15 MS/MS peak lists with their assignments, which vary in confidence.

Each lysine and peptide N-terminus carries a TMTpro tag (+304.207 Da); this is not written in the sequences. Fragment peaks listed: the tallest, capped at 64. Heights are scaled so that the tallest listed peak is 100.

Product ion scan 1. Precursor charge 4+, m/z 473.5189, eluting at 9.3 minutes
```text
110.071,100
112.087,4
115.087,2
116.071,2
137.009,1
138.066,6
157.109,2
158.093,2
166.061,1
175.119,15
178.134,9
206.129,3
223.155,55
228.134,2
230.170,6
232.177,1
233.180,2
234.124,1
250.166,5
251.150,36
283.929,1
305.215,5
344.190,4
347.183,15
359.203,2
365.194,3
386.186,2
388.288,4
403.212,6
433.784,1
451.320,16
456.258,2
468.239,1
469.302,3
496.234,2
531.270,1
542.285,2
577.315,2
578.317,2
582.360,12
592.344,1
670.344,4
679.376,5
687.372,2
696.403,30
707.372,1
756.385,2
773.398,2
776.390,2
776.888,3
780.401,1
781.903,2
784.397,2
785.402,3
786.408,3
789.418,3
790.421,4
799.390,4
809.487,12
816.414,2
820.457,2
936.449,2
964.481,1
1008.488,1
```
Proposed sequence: EKAHEGARPMR as its M+1 isotope (0.90)
Modified residues: only the fixed ones; Formula: C68[13C]14H138N22[15N]4O22S; Explained intensity: 37%; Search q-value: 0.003
Assignments: imm. H (110.071); y1 (175.119); y3 (403.212); intact tag (305.215); y6 2+ (344.190); imm. R-NH3 (112.087); y6-NH3 (670.344); y7-NH3 (799.390); b3 2+ (469.302); y1-NH3 (158.093); y6 (687.372); y3-NH3 (386.186); y8-NH3 (936.449); y1-H2O (157.109); y7 (816.414); y4-NH3 (542.285); y8-H2O 2+ (468.239); b2 2+ (433.784)

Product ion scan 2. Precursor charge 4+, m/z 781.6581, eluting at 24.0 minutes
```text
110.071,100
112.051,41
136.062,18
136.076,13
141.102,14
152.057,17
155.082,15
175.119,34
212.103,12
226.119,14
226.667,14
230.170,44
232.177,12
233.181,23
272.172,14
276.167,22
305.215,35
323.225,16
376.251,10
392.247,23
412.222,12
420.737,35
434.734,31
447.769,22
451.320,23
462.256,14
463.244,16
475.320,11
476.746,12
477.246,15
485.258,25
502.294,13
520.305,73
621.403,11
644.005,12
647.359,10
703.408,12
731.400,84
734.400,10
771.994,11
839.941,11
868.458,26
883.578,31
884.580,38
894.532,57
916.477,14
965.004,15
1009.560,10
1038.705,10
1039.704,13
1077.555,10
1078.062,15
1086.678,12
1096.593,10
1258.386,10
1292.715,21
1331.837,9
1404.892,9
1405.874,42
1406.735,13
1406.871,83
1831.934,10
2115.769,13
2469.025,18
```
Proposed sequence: SQPNHTPAGPPGPSSNPVSN(deam)GKETR as its M+1 isotope (0.90)
Modified residues: deamidation on N20; Formula: C120[13C]14H214N36[15N]4O45; Explained intensity: 51%; Source protein: SOSS complex subunit B1 (NABP2, Q9BQ15)
Assignments: imm. H (110.071); b4 (731.400); b2 (520.305); y5 (894.532); intact tag (305.215); y1 (175.119); b5 2+ (434.734); b5 (868.458); b6 2+ (485.258); b1 (392.247); y2 (276.167); y5 2+ (447.769); y9 (1292.715); y19 2+ 13C (1078.062); PAGPPG internal (477.246); y16 2+ (965.004); GP internal (155.082); y15 2+ (916.477); QP internal (226.119); b2-H2O (502.294); b6-NH3 2+ (476.746); a4 (703.408); PN internal (212.103); y6 (1009.560); N(deam)GKE internal (734.400); y19 2+ (1077.555); y15 (1831.934); y7 (1096.593)

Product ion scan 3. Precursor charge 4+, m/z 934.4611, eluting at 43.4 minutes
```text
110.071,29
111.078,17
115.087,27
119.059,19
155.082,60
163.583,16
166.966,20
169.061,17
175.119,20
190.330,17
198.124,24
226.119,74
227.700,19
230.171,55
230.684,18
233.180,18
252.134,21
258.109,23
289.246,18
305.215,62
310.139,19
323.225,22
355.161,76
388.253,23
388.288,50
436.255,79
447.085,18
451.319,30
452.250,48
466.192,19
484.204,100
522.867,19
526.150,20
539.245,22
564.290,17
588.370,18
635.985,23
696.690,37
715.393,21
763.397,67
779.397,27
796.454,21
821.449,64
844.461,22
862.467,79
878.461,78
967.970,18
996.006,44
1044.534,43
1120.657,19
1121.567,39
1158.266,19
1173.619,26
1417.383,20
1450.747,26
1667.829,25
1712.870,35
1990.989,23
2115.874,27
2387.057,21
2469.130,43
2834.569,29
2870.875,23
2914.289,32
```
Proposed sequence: MPETVPQEEM(ox)PGPPLNSESGEEAPTGRDK as its M+1 isotope (0.85); alternatively other (0.15)
Modified residues: oxidation on M10; Formula: C145[13C]14H255N37[15N]4O57S2; Explained intensity: 35%; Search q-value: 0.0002; Source protein: DNA-directed RNA polymerase I subunit RPA34 (POLR1G, O15446)
Assignments: PQEE internal (484.204); b1 (436.255); b5 (862.467); PQE internal (355.161); b4 (763.397); intact tag (305.215); y16 2+ (996.006); y17 2+ (1044.534); y19 2+ (1121.567); y17 3+ (696.690); y1 (451.319); y11 (1450.747); y16 (1990.989); b5-H2O (844.461); PGP internal (252.134)

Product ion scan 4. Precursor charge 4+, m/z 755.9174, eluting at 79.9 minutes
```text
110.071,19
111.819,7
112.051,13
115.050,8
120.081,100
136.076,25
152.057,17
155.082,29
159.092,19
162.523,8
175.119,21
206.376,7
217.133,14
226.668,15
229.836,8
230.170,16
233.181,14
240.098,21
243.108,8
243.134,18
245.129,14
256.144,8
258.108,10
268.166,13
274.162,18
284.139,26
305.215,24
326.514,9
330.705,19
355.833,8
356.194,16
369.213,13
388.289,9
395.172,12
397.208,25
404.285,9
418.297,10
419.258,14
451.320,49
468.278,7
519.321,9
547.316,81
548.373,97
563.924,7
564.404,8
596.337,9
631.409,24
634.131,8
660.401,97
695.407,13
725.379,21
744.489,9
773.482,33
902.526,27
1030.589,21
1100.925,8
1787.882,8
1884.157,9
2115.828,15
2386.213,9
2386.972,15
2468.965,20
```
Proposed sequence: NQLIEQFPGIEPWLNQIM(ox)PK as its M+1 isotope (0.70); alternatively NQLIEQFPGIEPWLN(deam)QIM(ox)PK (0.15); alternatively other (0.15)
Deamidation and a 13C precursor both add about 1 Da.
Source protein: Malignant T-cell-amplified sequence 1 (MCTS1, Q9ULC4)
Assignments under the best match: imm. F (120.081); y2 (548.373); b3 (660.401); b2 (547.316); y1 (451.320); b4 (773.482); PG internal (155.082); b5 (902.526); PW internal (284.139); PGIE internal (397.208); y3-CH4SO (631.409); intact tag (305.215); b6 (1030.589); EQ-H2O internal (240.098); imm. W (159.092); IE internal (243.134); LNQ internal (356.194); FP-CO internal (217.133); FP internal (245.129); b1 (419.258); PGI internal (268.166); y3 (695.407); EQ internal (258.108); a2 (519.321); y4-CH4SO (744.489); PW-CO internal (256.144); NQ internal (243.108)

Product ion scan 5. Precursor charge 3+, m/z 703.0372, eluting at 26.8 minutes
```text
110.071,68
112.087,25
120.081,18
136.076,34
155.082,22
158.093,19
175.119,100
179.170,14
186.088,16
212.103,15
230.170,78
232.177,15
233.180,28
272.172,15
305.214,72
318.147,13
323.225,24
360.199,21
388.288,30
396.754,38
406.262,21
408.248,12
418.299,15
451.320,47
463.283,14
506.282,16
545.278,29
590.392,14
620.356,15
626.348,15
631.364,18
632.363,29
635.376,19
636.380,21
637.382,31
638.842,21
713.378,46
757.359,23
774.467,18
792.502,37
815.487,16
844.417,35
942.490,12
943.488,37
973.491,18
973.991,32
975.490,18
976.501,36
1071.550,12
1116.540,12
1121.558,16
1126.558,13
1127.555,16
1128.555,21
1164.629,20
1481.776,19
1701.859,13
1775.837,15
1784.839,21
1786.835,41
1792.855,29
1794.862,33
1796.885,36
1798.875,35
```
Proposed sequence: TGYSMVQEN(deam)GQRK (0.99)
Modified residues: deamidation on N9; Formula: C77[13C]14H149N21[15N]4O29S; Explained intensity: 30%; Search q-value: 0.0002; Source protein: RNA-binding protein 47 (RBM47, A0AV96)
Assignments: intact tag (305.214); y1 (451.320); b4 (713.378); y4 2+ (396.754); y4 (792.502); b6 (943.488); b5 (844.417); imm. Y (136.076); imm. R-NH3 (112.087); b1 (406.262); y7 (1164.629); y10 (1481.776); b3 (626.348); b2 (463.283); y2-NH3 (590.392); y12 (1701.859); SMV internal (318.147); b7 (1071.550)

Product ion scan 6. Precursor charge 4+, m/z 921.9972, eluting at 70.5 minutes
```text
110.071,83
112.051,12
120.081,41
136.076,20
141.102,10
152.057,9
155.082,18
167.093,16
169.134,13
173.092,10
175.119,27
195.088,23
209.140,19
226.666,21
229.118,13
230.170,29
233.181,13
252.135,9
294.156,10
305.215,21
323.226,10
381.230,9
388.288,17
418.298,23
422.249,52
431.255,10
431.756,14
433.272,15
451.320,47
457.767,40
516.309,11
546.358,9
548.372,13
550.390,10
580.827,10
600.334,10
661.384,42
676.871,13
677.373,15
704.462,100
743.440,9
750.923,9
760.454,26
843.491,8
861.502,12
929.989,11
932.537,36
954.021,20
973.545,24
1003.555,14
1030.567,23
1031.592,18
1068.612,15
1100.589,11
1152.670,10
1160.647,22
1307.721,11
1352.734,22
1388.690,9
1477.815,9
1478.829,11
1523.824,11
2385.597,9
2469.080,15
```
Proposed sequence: LGADVTAVEFLGHVGGVGIDM(ox)EISKNFQR as its M+1 isotope (0.85); alternatively other (0.15)
Modified residues: oxidation on M21; Formula: C151[13C]14H265N39[15N]4O49S; Explained intensity: 32%; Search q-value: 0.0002; Source protein: Dihydrolipoyl dehydrogenase, mitochondrial (DLD, P09622)
Assignments: imm. H (110.071); b4 (661.384); imm. F (120.081); b7 (932.537); y1 (175.119); b5 (760.454); b1 (418.298); b9 (1160.647); intact tag (305.215); b6 (861.502); y10-CH4SO (1523.824); b10 (1307.721); b12 13C (1478.829); GHV internal (294.156); b3 (546.358); b12 (1477.815); b6-H2O (843.491)

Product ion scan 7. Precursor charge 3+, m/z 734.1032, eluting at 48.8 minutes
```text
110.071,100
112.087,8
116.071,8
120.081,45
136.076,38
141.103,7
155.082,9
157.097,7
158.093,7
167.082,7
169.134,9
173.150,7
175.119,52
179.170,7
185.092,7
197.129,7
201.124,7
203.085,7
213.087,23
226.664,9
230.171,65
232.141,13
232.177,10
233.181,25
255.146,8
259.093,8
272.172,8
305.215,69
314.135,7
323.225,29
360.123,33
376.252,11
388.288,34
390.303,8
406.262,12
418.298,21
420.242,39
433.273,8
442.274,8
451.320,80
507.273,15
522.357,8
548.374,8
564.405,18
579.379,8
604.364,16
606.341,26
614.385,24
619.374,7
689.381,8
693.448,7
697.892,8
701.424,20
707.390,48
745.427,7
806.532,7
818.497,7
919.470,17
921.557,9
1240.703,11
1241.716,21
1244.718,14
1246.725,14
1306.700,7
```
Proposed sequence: N(deam)GEKLQDLELK (0.99)
Modified residues: deamidation on N1; Formula: C79[13C]21H169N17[15N]6O30; Explained intensity: 21%; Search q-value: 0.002; Source protein: Vigilin (HDLBP, Q00341)
Assignments: y1 (451.320); intact tag (305.215); b1 (420.242); y2 (564.405); y5 (921.557); b7-NH3 2+ (689.381); b7 2+ (697.892); y3 (693.448); y4 (806.532); b8-H2O 2+ (745.427)

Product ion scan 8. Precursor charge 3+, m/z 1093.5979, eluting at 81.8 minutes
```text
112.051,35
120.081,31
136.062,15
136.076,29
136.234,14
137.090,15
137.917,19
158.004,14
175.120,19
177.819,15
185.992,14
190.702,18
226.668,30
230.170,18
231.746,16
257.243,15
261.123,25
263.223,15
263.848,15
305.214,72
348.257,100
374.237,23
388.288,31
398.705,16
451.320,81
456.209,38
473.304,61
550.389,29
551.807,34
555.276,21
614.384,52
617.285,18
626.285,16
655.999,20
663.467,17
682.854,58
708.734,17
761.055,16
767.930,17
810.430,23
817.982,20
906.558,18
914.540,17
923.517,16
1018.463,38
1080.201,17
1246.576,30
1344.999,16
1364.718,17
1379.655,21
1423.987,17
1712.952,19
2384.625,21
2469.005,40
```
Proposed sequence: C(triox)VDKFDIIGIIGEGTYGQVYK (0.40); alternatively other (0.60)
Assignments: y1 (451.320); intact tag (305.214); b6 2+ (682.854); y2 (614.384); b1 (456.209); b4 2+ (551.807); imm. F (120.081); imm. Y (136.076); DKFD internal (810.430); b2 (555.276)

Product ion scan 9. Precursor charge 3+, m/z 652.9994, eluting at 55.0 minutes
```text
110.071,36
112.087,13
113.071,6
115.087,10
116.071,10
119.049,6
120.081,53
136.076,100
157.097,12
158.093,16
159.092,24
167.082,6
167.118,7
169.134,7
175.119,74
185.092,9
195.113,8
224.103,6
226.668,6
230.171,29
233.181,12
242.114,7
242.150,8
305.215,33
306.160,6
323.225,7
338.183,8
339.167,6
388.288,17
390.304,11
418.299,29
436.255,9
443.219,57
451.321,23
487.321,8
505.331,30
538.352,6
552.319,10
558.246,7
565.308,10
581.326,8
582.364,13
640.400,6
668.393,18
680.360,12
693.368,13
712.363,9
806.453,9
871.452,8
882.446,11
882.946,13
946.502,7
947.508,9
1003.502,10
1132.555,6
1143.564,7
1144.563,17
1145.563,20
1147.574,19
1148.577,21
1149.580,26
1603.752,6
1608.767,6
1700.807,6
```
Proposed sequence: LSYYDGM(ox)IQLNYR as its M+1 isotope (0.99)
Modified residues: oxidation on M7; Formula: C82[13C]7H135N19[15N]2O26S; Explained intensity: 38%; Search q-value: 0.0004; Source protein: Cation-independent mannose-6-phosphate receptor (IGF2R, P11717)
Assignments: imm. Y (136.076); y1 (175.119); intact tag (305.215); b2 (505.331); b1 (418.299); b3 (668.393); y1-NH3 (158.093); imm. R-NH3 (112.087); y5 (693.368); a1 (390.304); b6 (1003.502); y4 (565.308); y6 (806.453); y2 (338.183); b2-H2O (487.321); a3 (640.400)

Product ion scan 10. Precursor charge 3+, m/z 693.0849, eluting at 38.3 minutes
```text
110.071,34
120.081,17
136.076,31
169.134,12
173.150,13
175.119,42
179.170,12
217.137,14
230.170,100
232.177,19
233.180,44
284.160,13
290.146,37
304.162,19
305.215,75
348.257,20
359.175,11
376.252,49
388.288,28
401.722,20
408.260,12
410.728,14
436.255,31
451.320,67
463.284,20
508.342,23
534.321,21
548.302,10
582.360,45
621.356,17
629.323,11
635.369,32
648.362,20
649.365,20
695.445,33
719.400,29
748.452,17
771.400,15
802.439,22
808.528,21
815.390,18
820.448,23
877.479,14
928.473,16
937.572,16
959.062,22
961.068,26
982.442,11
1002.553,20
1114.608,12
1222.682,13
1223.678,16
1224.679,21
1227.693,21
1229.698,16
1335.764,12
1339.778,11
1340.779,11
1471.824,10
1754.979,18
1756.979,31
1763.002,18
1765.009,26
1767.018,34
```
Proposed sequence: ASASSKELLMK (0.99)
Modified residues: only the fixed ones; Formula: C73[13C]21H164N16[15N]6O26S; Explained intensity: 28%; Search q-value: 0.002; Source protein: Elongation factor Ts, mitochondrial (TSFM, P43897)
Assignments: intact tag (305.215); y1 (451.320); b1 (376.252); y2 (582.360); y3 (695.445); b7 2+ (635.369); b3 (534.321); y4 (808.528); b2 (463.284); a1 (348.257); b9 2+ (748.452); b4 (621.356); y5 (937.572)

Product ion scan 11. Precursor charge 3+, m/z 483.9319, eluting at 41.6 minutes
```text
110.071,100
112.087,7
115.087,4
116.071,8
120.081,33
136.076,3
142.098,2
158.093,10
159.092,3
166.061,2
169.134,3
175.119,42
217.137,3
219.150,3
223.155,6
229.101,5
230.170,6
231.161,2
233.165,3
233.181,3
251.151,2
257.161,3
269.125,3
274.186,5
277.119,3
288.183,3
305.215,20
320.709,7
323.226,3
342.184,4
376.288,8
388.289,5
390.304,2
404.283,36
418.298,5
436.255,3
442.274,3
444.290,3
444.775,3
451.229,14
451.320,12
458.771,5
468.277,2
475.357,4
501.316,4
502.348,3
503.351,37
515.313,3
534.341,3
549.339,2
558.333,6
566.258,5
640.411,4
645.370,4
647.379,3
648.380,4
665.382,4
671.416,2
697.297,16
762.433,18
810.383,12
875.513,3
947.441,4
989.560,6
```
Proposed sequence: VVHIMDFQ(deam)R (0.99)
Modified residues: deamidation on Q8; Formula: C59[13C]7H105N15[15N]2O17S; Explained intensity: 67%; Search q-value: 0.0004; Source protein: Matrin-3 (MATR3, P43243)
Assignments: imm. H (110.071); y1 (175.119); b2 (503.351); b1 (404.283); imm. F (120.081); intact tag (305.215); y5 (697.297); y3 (451.229); y6 (810.383); y1-NH3 (158.093); a1 (376.288); b3 2+ (320.709); imm. R-NH3 (112.087); HI-CO internal (223.155); y4 (566.258); a2 (475.357); b3 (640.411); y7 (947.441); FQ(deam) internal (277.119); HI internal (251.151)

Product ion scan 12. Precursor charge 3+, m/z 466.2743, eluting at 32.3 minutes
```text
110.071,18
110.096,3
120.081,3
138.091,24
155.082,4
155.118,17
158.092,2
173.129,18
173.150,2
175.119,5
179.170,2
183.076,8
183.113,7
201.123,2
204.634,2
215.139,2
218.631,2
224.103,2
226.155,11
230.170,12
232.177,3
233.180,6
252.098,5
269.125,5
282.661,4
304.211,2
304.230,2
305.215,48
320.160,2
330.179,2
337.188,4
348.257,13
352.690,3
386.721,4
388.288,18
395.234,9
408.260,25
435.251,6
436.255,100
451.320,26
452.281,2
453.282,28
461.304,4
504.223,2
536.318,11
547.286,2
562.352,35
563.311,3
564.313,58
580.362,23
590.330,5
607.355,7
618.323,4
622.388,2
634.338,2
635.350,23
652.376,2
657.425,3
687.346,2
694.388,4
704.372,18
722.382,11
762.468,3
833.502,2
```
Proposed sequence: MQAS(-h2o)IEK (0.75); alternatively MQASIE(-h2o)K (0.10); alternatively other (0.15)
Too few site-determining ions to place the modification firmly.
Source protein: Nucleophosmin (NPM1, P06748)
Assignments under the best match: b1 (436.255); b2 (564.313); intact tag (305.215); y2-H2O (562.352); y1 (451.320); a1 (408.260); y2 (580.362); b3 (635.350); b4 (704.372); S(-h2o)I-CO internal (155.118); a2 (536.318); a3 (607.355); S(-h2o)I internal (183.113); QAS(-h2o) internal (269.125); b3-NH3 (618.323); y4 (762.468); b4-NH3 (687.346); b2-NH3 (547.286); y5 (833.502)

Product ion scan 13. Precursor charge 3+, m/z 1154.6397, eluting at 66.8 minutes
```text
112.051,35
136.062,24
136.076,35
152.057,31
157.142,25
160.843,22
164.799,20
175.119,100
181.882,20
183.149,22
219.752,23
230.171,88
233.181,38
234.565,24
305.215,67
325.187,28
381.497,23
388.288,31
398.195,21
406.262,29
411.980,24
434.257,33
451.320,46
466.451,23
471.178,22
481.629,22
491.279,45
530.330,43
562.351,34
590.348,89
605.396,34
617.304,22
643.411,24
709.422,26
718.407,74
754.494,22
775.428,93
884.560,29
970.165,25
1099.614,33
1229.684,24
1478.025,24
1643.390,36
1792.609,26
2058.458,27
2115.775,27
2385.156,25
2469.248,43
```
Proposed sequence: EGVQGPLNVSLSEEGKSQEQILEILR as its M+1 isotope (0.70); alternatively EGVQGPLNVSLSEEGKSQ(deam)EQILEILR (0.15)
Deamidation and a 13C precursor both add about 1 Da.
Source protein: Nucleoprotein TPR (TPR, P12270)
Assignments under the best match: y1 (175.119); b5 (775.428); b3 (590.348); b4 (718.407); intact tag (305.215); b2 (491.279); y4 (530.330); a3 (562.351); b8 (1099.614); b1 (434.257); y7 (884.560); a1 (406.262); PLN internal (325.187); y5 (643.411); y19-H2O 2+ (1229.684)

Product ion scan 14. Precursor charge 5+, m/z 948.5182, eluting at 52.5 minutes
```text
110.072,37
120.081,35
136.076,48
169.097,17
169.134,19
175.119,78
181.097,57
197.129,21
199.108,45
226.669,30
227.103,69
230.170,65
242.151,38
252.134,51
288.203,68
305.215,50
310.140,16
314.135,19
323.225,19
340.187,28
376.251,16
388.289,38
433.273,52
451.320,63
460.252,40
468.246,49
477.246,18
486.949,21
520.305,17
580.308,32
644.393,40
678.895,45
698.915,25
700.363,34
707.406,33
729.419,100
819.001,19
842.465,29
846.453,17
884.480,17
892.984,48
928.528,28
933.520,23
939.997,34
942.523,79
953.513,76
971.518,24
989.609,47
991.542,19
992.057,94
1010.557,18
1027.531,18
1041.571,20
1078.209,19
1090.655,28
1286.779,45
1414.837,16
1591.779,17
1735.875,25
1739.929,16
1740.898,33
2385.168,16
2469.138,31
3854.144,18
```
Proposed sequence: TNMSSVKTPETVVPTAPELQISTSTDQPVTPKPTSR as its M+1 isotope (0.80); alternatively TNMSSVKTPETVVPTAPELQ(deam)ISTSTDQPVTPKPTSR (0.10)
Deamidation and a 13C precursor both add about 1 Da.
Source protein: Mediator of DNA damage checkpoint protein 1 (MDC1, Q14676)
Assignments under the best match: b8 2+ (729.419); b13 2+ (992.057); b12 2+ (942.523); y1 (175.119); y15 2+ (953.513); intact tag (305.215); PELQ internal (468.246); b11 2+ (892.984); y6 (989.609); y9 (1286.779); b7 2+ (678.895); y4 (460.252); b10 2+ (842.465); y7 (1090.655); PEL internal (340.187); y10-H2O 2+ (698.915); b12-H2O 2+ (933.520); b11-NH3 2+ (884.480); b2 (520.305); y10 (1414.837)

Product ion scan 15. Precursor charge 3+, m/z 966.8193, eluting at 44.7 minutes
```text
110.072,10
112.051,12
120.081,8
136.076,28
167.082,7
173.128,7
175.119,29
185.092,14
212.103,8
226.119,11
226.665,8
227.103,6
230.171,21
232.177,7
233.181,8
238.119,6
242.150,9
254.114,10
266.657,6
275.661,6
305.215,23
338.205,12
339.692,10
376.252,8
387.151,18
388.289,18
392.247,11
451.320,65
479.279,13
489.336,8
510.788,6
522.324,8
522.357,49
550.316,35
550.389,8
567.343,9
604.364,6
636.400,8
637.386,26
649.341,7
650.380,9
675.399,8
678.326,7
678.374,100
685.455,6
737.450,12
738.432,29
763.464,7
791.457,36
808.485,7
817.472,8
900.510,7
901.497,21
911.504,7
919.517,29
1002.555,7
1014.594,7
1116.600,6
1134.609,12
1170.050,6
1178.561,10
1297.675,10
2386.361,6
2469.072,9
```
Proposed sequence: SSAQLQTNYPSSDNSLYTN(deam)AK (0.98)
Modified residues: deamidation on N19; Formula: C112[13C]14H198N28[15N]4O45; Explained intensity: 61%; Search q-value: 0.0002; Source protein: Protein max (MAX, P61244)
Assignments: b4 (678.374); y1 (451.320); y2 (522.357); b5 (791.457); b3 (550.316); b6 (919.517); y4 (738.432); imm. Y (136.076); y3 (637.386); intact tag (305.215); y5 (901.497); PSSD internal (387.151); PS internal (185.092); b2 (479.279); b8 (1134.609); b1 (392.247); b9 (1297.675); QL internal (242.150); a4 (650.380); a3 (522.324); a5 (763.464); PS-H2O internal (167.082); b7-H2O (1002.555); b8-H2O (1116.600)

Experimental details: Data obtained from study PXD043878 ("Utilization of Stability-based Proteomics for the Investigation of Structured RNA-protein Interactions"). organism=Homo sapiens. Recorded for this sample: strain: LNCaP; material: nuclear lysate. Digestion protease: trypsin. Instrument: Orbitrap Exploris 480 (fragmentation by HCD).